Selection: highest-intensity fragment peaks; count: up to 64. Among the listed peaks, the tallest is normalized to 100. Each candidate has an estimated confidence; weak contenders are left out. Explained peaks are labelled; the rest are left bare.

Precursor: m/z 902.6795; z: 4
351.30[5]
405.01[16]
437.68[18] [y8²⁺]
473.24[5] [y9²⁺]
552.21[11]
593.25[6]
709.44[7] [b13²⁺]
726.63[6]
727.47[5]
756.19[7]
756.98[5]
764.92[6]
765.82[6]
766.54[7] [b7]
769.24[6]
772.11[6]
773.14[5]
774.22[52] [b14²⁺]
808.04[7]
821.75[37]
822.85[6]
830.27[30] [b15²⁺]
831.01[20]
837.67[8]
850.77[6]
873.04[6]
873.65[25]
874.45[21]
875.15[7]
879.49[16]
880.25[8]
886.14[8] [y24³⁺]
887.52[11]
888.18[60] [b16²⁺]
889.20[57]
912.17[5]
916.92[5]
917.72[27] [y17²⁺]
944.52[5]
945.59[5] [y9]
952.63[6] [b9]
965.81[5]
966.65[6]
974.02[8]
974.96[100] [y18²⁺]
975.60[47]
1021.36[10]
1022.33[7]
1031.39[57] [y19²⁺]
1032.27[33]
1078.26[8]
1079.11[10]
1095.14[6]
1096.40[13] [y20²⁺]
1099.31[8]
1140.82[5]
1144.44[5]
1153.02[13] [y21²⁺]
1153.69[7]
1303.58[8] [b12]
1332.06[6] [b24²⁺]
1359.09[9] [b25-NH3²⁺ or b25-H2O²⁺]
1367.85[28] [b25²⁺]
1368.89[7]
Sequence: SVDEVHVADFGFNELDGPLNWHALAPGN[+0.9840]INC[+57.0215]AK (confidence 45%); else SVDEVHVADFGFNELDGPLNWHALAPGNIN[+0.9840]C[+57.0215]AK (confidence 45%)
The peaks do not settle the modification site.
Neutral mass: 3606.689 Da

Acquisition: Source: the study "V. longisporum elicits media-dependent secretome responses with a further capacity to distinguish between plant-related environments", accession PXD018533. Source species: Verticillium longisporum. Protease: trypsin. Spectra were recorded on LTQ Orbitrap Velos using CID fragmentation. Fragment tolerance: 0.5 m/z.